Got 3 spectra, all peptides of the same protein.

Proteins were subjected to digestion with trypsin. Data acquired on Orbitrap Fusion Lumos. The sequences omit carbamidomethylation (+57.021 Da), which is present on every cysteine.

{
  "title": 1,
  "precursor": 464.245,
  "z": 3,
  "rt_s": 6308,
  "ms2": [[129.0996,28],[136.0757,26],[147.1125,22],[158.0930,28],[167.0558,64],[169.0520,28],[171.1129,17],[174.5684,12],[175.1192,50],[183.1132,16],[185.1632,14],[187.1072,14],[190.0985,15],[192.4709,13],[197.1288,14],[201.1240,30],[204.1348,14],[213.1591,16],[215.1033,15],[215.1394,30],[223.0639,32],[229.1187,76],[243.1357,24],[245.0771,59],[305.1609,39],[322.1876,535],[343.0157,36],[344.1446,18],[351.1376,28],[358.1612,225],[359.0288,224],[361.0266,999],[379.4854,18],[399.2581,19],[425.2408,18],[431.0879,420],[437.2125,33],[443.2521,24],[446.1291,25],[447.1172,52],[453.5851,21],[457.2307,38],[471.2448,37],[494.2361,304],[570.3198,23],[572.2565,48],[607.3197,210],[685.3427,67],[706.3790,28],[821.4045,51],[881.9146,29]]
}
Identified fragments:
158.0930,y1-NH3
171.1129,internal LG
175.1192,y1
185.1632,internal IV-CO
187.1072,internal VD-CO
201.1240,a2
213.1591,internal IV
215.1033,internal VD
215.1394,internal EI-CO
229.1187,b2
243.1357,internal EI
245.0771,internal DE
305.1609,y2-NH3
322.1876,y2
358.1612,b3
437.2125,y3
443.2521,a4
457.2307,internal DEIV
471.2448,b4
494.2361,y4
607.3197,y5
685.3427,b6
Leading candidate: IDEIVDVLGDFR
Certainty: almost certain

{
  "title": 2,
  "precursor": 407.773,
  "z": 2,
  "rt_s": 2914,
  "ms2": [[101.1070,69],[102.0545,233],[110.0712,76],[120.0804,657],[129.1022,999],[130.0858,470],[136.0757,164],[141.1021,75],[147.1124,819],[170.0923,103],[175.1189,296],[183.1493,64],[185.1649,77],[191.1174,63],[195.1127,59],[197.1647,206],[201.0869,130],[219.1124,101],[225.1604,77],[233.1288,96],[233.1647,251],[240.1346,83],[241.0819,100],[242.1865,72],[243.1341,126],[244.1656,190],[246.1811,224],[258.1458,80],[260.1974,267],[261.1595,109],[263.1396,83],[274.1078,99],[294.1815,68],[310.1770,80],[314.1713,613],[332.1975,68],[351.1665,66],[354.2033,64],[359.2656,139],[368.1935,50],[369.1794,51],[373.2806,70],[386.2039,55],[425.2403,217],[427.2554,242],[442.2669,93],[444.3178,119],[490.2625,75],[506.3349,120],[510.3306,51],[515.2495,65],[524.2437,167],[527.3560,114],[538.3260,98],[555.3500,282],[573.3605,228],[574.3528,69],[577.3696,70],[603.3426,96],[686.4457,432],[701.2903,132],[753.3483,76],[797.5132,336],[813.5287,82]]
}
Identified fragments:
101.1070,a1
102.0545,imm E
129.1022,y1-H2O
130.0858,y1-NH3
147.1124,y1
225.1604,b2-NH3
242.1865,b2
260.1974,y2
314.1713,internal LEA
354.2033,b3-NH3
373.2806,y3
425.2403,b4-NH3
427.2554,internal LEAL
442.2669,b4
444.3178,y4
527.3560,a5
538.3260,b5-NH3
555.3500,b5
573.3605,y5
686.4457,y6
Leading candidate: KLEALIK
Certainty: almost certain
Further peaks fit a co-eluting peptide: KEQEEAFLVK [z=3] - y2 246.1811, b2 258.1458, y3 359.2656, b3 386.2039, y4 506.3349, b4 515.2495, y5 577.3696

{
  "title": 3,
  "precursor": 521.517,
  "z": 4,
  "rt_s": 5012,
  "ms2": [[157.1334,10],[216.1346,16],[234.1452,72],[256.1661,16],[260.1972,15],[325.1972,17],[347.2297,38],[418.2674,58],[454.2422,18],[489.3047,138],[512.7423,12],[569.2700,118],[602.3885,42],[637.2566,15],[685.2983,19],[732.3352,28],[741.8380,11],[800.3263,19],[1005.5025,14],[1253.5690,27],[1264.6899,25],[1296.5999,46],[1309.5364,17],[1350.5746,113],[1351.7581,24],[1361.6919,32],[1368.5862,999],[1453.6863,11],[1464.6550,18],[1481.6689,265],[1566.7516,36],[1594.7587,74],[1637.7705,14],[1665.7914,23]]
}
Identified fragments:
216.1346,y2-H2O
234.1452,y2
256.1661,internal LAA
325.1972,b3
347.2297,y3
418.2674,y4
454.2422,b4
489.3047,y5
569.2700,b5
602.3885,y6
732.3352,b6
1253.5690,b10
1264.6899,y11
1350.5746,b11-H2O
1368.5862,b11
1464.6550,b12-NH3
1481.6689,b12
1566.7516,a13
1594.7587,b13
1665.7914,b14
Leading candidate: RPAEDYSYRDDILAALSK
Certainty: almost certain

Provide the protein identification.
glutathione transferase (g.19745, A0A1B6FP64, Cuerna arida).

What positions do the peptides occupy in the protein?
IDEIVDVLGDFR (91-102), KLEALIK (135-141), RPAEDYSYRDDILAALSK (201-218).

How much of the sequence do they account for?
16% coverage, from 37 of 227 residues.